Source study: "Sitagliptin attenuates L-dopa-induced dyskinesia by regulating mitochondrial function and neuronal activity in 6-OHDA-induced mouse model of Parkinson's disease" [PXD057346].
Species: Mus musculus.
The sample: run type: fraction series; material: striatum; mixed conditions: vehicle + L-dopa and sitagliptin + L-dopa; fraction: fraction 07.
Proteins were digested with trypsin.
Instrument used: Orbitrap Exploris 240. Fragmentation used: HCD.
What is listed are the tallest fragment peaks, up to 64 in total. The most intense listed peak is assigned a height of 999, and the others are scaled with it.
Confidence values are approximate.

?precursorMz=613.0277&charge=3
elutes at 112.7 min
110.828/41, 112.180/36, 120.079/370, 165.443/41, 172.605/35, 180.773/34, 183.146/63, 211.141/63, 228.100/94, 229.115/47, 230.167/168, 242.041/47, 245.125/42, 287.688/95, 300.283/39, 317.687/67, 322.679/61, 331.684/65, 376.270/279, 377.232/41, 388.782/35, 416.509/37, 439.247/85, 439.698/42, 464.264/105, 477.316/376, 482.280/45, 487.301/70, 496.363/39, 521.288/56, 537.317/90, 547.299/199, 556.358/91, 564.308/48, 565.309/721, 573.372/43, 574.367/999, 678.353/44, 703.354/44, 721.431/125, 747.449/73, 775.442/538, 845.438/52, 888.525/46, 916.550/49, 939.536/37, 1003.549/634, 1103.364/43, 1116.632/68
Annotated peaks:
imm(F)	120.079
internal PI-CO	183.146
internal PI	211.141
internal LD	229.115
tag ion	230.167
internal FP	245.125
y3++	287.688
y1+	376.270
b1+	377.232
internal PILD	439.247
b2+	464.264
y2+	477.316
a3+	537.317
b3-H2O+	547.299
y3-H2O+	556.358
b3+	565.309
y3+	574.367
y4+	721.431
a5+	747.449
b5+	775.442
b6+	888.525
b7+	1003.549
b8+	1116.632
Call: (tmt)-FSTPILDLFPTK(tmt) 0.99
Molecular formula: C83[13C]8H143N15[15N]2O22 | Precursor error: -10.3 ppm | Intensity explained: 81% | Backbone bonds with an ion: 10 of 11 | From protein: Rearranged L-myc fusion sequence (Rlf, A2A7F4) | Taxon: Mus musculus | Precursor neutral mass: 1836.061 Da | Residues whose order the peaks leave open: P4-I5